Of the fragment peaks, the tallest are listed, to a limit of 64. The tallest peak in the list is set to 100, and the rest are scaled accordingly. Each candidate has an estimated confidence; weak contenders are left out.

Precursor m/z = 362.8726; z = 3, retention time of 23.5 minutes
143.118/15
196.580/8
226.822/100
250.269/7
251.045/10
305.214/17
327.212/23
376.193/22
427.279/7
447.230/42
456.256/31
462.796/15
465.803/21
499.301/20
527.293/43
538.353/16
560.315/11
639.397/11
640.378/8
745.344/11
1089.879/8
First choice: ARVEALANSR
Confidence: 0.99
PTMs: none
Monoisotopic mass: 1085.5942 Da
Bonds covered: 5 of 9
Organism: Bdellovibrio bacteriovorus
Annotated peaks: 376.193 is y3, 447.230 is y4, 560.315 is y5, 327.212 is b3, 456.256 is b4, 527.293 is b5, 640.378 is b6, 499.301 is a5

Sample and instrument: Proteolysis: trypsin. These spectra were measured on Orbitrap Fusion Lumos.